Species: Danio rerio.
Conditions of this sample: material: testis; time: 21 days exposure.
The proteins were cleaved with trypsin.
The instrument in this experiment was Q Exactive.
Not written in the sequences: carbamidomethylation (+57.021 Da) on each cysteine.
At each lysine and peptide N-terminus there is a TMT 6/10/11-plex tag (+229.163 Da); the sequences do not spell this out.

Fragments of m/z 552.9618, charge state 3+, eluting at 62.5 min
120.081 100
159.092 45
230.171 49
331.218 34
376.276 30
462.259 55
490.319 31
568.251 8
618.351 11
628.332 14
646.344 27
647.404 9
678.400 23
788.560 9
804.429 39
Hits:
  TMPSWFSTNK	99%
PTMs: only the fixed ones; Formula: C70[13C]8H119N15[15N]2O20S; Calculated mass: 1655.8747 Da; Mass error: -6.7 ppm; Intensity explained: 86%; Bonds covered: 6 of 9; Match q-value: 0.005; Source protein: Cochlin isoform X1 (coch, A0AC58HMA5); Order not shown by the fragments: P3-S4, W5-F6, S7-T8
Ions assigned:
- imm. F, 120.08
- imm. W, 159.09
- whole tag, 230.17
- b1, 331.22
- y1, 376.28
- b2, 462.26
- y2, 490.32
- a4, 618.35
- b4-H2O, 628.33
- b4, 646.34
- y4, 678.40